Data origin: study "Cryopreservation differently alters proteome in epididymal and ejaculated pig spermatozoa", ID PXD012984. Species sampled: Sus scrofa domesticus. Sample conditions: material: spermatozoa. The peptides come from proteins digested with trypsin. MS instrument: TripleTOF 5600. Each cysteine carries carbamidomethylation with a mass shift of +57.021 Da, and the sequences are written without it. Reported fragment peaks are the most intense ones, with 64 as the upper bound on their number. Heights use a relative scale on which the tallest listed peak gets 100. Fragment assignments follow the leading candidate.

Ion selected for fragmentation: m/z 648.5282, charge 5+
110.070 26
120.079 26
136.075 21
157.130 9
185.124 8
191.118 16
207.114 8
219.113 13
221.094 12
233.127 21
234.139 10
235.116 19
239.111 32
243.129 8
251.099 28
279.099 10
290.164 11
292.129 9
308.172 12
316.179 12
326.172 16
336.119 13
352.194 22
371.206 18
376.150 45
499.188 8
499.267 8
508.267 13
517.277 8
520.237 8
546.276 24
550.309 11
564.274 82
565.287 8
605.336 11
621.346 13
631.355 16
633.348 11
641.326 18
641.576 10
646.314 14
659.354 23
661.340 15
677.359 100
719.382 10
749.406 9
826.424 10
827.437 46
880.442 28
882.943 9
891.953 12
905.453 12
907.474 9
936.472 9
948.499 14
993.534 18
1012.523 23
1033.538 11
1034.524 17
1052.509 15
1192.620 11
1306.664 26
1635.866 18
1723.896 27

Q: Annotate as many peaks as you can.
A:
371.206 → y3 +HSK
508.267 → y4 +H
621.346 → y5 +L
749.406 → y6 +Q
880.442 → y7 +M
993.534 → y8 +I
1192.620 → y10 +AQ
1306.664 → y11 +N
827.437 → y14++ +PHI
891.953 → y15++ +E
948.499 → y16++ +L
1012.523 → y18++ +GA
1034.524 → y27+++
239.111 → b2 +HT
352.194 → b3 +L
564.274 → b5 +PD
677.359 → b6 +L
1052.509 → b9 +PYD
1635.866 → y14-H2O
882.943 → y15-H2O++
546.276 → b5-H2O
659.354 → b6-H2O
279.099 → internal YD
292.129 → internal YGA
326.172 → internal LPD
336.119 → internal DYG
376.150 → internal PYD
661.340 → internal PHINAQ
110.070 → immonium H
136.075 → immonium Y

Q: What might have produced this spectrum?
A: HTLPDLPYDYGALEPHINAQIMQLHHSK
Confidence in the match: very high
Competing matches: none found

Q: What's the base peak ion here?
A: m/z 677.359, ion b6, the first 6 residues (HTLPDL), charge 1+.

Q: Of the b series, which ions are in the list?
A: b2, b3, b5, b6 and b9.

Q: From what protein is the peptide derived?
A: Superoxide dismutase [Mn], mitochondrial (A0A8D1ST60), residues 140 to 167 (shared; other genes: 8).

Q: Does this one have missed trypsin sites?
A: Zero.